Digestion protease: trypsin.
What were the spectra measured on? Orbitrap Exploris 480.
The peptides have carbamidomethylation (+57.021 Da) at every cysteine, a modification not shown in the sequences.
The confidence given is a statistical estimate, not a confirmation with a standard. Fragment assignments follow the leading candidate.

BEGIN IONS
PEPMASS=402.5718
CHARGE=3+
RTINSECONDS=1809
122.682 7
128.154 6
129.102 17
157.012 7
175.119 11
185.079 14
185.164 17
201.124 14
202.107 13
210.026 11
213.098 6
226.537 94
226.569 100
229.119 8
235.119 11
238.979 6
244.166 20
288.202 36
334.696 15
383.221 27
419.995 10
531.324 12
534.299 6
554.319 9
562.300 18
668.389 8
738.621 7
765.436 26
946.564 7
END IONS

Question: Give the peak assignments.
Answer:
mz,ion
175.119,y1+
185.164,a2+
288.202,y2+
334.696,y5++
383.221,y6++
531.324,y4+
668.389,y5+
765.436,y6+

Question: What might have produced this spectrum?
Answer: VLDLPHKDLR, 99%

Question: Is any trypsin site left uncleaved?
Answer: Cleavage did not occur after K7; the total is 1.

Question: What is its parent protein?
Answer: Glyceraldehyde-3-phosphate dehydrogenase (SAMN02745226_01588, A0A1M7T5U4), residues 185 to 194.

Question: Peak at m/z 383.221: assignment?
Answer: m/z: 383.221 | Ion: y6++ | Description: the last 6 residues (PHKDLR), charge 2+